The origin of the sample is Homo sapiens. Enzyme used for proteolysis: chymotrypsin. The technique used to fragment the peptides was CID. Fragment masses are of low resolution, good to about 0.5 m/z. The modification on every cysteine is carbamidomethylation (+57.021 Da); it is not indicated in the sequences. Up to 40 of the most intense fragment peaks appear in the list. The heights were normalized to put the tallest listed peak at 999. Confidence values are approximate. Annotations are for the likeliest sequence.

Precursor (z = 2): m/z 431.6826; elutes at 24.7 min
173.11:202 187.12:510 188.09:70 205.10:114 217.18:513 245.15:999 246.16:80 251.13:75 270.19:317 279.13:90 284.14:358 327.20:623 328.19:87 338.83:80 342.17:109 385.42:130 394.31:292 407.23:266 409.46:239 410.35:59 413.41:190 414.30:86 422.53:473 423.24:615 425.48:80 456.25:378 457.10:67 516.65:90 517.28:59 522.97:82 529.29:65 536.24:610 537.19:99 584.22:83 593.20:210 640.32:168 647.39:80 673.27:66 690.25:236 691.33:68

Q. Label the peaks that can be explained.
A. 327.20 -> y4, 536.24 -> b4, 422.53 -> parent-H2O^2, 456.25 -> y5, 270.19 -> y3, 407.23 -> b3, 690.25 -> b6, 593.20 -> b5, 173.11 -> y2, 537.19 -> b4 13C, 279.13 -> b2, 584.22 -> y6, 251.13 -> a2, 691.33 -> b6 13C, 457.10 -> y5 13C, 673.27 -> b6-NH3

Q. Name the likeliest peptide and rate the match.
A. DYQEGPPG
Probability correct: 99%

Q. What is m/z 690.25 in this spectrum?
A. Peak at m/z 690.25, assigned b6: the first 6 residues (DYQEGP), charge 1+.